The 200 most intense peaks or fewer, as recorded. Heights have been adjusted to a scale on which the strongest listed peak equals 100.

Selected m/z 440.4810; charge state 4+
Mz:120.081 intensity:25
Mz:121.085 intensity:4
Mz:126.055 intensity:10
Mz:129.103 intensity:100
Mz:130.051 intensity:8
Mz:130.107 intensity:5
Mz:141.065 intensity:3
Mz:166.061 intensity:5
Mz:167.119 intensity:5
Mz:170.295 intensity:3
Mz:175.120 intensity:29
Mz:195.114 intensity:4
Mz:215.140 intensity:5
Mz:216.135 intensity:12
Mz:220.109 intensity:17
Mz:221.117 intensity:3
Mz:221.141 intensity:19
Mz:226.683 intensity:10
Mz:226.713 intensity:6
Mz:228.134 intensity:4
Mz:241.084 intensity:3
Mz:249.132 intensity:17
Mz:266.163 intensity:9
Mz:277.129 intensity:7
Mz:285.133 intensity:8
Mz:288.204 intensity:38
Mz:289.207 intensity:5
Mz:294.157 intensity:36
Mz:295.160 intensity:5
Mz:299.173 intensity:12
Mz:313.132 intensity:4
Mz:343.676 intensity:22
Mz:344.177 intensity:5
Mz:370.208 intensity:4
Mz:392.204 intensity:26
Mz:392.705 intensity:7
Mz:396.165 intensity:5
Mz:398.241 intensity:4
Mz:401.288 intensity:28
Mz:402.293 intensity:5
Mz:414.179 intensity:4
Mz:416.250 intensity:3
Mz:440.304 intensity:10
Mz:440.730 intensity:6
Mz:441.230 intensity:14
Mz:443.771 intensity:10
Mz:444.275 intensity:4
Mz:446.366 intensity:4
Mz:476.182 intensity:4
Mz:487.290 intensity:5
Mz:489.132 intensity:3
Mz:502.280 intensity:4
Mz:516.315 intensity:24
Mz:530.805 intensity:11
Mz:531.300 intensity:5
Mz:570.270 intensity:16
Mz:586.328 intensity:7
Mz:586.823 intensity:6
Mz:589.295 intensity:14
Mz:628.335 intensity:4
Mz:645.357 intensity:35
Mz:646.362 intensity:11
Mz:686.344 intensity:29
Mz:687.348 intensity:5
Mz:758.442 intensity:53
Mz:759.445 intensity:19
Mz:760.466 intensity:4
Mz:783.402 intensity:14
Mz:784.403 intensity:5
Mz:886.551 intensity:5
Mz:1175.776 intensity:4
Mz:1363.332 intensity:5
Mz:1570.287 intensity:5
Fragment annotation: 120.081 -> F immonium; 121.085 -> F immonium 13C; 175.120 -> y1+; 216.135 -> int(SK); 221.117 -> b3++; 266.163 -> a2+; 288.204 -> y2+; 289.207 -> y2+ 13C; 294.157 -> b2+; 295.160 -> b2+ 13C; 401.288 -> y3+; 402.293 -> y3+ 13C; 416.250 -> int(SSKL); 443.771 -> y7++; 444.275 -> y7++ 13C; 487.290 -> y8++; 516.315 -> y4+; 530.805 -> y9++; 570.270 -> b4+; 586.328 -> y10-H2O++; 628.335 -> y5-NH3+; 645.357 -> y5+; 646.362 -> y5+ 13C; 758.442 -> y6+; 759.445 -> y6+ 13C
First choice: VH(cam)FEESSKLEDLLR
Reliability: 45%
Alternatives: (cam)-VHFEESSKLEDLLR - 25%; something else - 30%
Too few site-determining ions to place the modification firmly.
Precursor neutral mass: 1757.895 Da

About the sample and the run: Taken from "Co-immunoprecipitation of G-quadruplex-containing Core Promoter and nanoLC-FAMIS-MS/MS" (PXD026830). Sample species: Homo sapiens. The study asks how G-quadruplex structures in core promoter DNA influence transcription by identifying nuclear proteins that bind a biotin-labeled G4-forming core promoter DNA. Pull-downs with HEK293T nuclear extract were done with or without the G4-stabilizing ligand TMPyP4 (20 µM). Recorded for this sample: strain: HEK293T; material: nuclear extract; extract: pull-down with biotinylated G4-containing core promoter DNA; treatment: vehicle (DMSO). The digestion used trypsin. Instrument: Orbitrap Exploris 480 (fragmentation by HCD).